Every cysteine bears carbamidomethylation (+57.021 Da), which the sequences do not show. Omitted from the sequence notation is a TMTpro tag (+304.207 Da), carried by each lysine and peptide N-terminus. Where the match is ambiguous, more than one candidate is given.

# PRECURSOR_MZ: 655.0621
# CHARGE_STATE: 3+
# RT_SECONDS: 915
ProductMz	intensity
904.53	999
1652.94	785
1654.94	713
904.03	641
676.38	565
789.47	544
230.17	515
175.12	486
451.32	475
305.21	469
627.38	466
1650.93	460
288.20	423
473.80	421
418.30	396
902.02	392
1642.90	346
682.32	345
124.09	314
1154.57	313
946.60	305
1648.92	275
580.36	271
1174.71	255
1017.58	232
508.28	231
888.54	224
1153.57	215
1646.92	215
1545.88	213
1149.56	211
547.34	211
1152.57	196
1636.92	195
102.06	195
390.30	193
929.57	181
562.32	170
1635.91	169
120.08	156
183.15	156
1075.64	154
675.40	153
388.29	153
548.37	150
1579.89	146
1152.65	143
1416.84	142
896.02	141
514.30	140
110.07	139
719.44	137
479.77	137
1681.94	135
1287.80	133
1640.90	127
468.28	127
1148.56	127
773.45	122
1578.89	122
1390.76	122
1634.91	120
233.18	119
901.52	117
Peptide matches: {"IEEIVEPLREK": "99%"}
Elemental formula: C76[13C]14H153N17[15N]4O26; Bond coverage: 8 of 10; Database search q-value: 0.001; Stretches of unproven order: P7-R9
Fragment assignments:
- 102.06: E immonium
- 305.21: whole tag
- 390.30: a1
- 418.30: b1
- 451.32: y1
- 473.80: y5++
- 547.34: b2
- 580.36: y2
- 676.38: b3
- 719.44: y3-NH3
- 773.45: y10++
- 789.47: b4
- 888.54: b5
- 929.57: y5-NH3
- 946.60: y5
- 1017.58: b6
- 1075.64: y6
- 1174.71: y7
- 1287.80: y8
- 1416.84: y9
- 1545.88: y10

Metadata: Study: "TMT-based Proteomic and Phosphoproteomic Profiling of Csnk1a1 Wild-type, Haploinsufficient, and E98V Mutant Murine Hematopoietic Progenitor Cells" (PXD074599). Derived from Mus musculus. Sample details: material: hematopoietic progenitor cells; extract: total proteome; mixed genotypes: Csnk1a1 wild type, heterozygous floxed, haploinsufficient, E98V mutant; fraction: 28. The sample was digested using trypsin. These are HCD spectra acquired on Orbitrap Exploris 480.